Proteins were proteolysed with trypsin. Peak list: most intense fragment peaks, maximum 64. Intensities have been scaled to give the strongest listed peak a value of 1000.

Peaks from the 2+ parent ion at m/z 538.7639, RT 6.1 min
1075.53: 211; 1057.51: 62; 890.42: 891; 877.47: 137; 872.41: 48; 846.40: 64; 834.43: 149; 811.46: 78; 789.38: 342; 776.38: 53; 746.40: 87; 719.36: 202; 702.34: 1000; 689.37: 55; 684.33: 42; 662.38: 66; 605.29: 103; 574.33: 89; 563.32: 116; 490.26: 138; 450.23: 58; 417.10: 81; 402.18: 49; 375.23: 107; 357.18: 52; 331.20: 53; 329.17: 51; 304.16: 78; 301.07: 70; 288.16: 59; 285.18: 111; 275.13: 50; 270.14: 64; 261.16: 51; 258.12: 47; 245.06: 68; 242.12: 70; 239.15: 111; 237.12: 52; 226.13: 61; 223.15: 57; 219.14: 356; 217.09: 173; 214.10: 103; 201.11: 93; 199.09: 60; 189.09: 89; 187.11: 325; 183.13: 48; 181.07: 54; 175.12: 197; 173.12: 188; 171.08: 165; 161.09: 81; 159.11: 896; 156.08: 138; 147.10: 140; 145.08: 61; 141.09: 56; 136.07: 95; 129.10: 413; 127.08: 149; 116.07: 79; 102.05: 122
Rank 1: SVTSPDDTVR
Estimated confidence: 0.99
Mods: none
Chemical formula: C43H73N13O19
Intensity explained: 45%
Cleavages seen: 6 of 9
Observed mass: 1075.513 Da
Peptide ends: one end was not made by the enzyme
Residues the ladder does not order: S1-V2, D7-V9
What each peak is: 175.12 y1 | 490.26 y4 | 605.29 y5 | 702.34 y6 | 789.38 y7 | 890.42 y8 | 187.11 b2 | 684.33 y6-H2O | 872.41 y8-H2O | 270.14 b3-H2O | 357.18 b4-H2O | 159.11 a2 | 161.09 internal TS-CO | 189.09 internal TS